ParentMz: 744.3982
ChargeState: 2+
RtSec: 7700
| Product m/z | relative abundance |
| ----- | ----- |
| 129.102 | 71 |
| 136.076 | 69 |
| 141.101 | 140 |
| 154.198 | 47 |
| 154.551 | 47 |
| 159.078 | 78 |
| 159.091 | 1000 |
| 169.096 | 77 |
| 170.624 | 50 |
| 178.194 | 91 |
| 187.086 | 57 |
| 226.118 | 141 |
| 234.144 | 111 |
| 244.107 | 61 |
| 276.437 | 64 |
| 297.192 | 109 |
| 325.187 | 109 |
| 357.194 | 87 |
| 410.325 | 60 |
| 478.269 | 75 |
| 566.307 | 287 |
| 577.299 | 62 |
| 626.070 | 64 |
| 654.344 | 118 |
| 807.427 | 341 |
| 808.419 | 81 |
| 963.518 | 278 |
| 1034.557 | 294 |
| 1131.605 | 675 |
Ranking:
  LGWPAGVTLDMISK: 90%
Mods: none
Molecular formula: C68H110N16O19S
Monoisotopic mass: 1486.7854 Da
Precursor error: -2.4 ppm
Bonds covered: 6 of 13
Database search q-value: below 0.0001
Protein's organism: Homo sapiens
Order taken from the database: L1-W3, G6-V7, T8-D10, M11-I12, S13-K14
Fragment matches:
y1-H2O	129.10
internal PA-CO	141.10
immonium W	159.09
internal PA	169.10
internal PAG	226.12
y2	234.14
internal GW	244.11
internal PAGV	325.19
b3	357.19
y4	478.27
y11++	566.31
y7	807.43
y9	963.52
y10	1034.56
y11	1131.61

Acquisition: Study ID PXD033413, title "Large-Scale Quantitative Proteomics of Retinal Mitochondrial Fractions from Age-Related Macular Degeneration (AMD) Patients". The sample originates from Homo sapiens. Experimental condition: material: retinal pigment epithelium, organelle-enriched fraction; clinical group: no AMD (Minnesota Grading System stage 1). Digest: trypsin. Acquisition instrument: Orbitrap Fusion Lumos.